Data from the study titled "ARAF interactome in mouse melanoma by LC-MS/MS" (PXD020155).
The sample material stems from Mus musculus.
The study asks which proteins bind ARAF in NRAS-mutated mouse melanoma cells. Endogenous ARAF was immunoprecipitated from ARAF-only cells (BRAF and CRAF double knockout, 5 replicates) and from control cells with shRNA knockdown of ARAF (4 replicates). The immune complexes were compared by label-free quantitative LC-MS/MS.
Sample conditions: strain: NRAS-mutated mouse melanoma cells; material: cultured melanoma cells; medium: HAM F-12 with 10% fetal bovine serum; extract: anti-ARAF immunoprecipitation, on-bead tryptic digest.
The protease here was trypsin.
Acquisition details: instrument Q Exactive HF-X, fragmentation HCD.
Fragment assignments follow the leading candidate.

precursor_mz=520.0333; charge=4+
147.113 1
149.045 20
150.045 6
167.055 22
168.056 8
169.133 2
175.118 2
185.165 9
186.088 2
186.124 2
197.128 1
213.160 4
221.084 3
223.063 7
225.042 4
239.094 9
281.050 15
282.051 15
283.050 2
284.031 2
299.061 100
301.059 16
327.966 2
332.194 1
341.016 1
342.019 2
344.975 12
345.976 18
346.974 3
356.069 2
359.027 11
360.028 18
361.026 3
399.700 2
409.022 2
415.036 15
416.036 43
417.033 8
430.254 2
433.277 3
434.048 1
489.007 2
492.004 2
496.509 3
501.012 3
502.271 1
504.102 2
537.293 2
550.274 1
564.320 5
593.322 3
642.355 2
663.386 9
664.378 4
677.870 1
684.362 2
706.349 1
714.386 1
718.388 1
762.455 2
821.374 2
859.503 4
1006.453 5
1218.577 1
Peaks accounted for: {"147.113": "y1", "433.277": "y4", "564.320": "y5", "663.386": "y6", "332.194": "y6^2+", "762.455": "y7", "859.503": "y8", "430.254": "y8^2+", "213.160": "b2", "185.165": "a2"}
Potential peptides:
#1 LVANPSHLEAADPVVMGKTK, 90%
Modifications: none
Molecular formula: C91H153N25O28S
Theoretical neutral mass: 2076.1038 Da
Error: +0.2 ppm
Matched intensity: 9%
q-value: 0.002
Source protein: 2-oxoglutarate dehydrogenase complex component E1 (Ogdh, Q60597)
Protein positions: 370-389
Protein's organism: Mus musculus
Peptide ends: one end was not made by the enzyme